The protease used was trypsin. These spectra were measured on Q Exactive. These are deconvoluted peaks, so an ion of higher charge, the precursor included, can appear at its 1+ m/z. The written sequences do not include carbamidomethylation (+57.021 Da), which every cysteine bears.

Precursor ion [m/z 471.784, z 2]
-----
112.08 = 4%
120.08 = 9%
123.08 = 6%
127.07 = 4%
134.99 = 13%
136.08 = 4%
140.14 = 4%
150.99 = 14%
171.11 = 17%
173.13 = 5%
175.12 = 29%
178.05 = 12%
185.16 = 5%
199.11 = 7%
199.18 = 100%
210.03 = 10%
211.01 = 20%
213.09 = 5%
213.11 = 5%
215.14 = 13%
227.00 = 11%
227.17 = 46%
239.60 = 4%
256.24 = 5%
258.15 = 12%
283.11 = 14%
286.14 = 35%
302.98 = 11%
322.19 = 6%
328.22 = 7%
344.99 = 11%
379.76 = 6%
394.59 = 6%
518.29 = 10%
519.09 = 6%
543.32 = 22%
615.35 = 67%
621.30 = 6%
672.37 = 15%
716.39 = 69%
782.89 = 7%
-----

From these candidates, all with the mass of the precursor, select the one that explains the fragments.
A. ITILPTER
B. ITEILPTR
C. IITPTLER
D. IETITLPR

Best fit: C
Per candidate, the matched b and y ions number 4 for A, 2 for B, 6 for C and 1 for D.

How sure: 0.95
Peak identities:
- 199.18: a(2)
- 716.39: y(6)
- 615.35: y(5)
- 227.17: b(2)
- 175.12: y(1)
- 171.11: internal TP-CO
- 215.14: internal IT
- 518.29: y(4)
- 199.11: internal TP
- 328.22: b(3)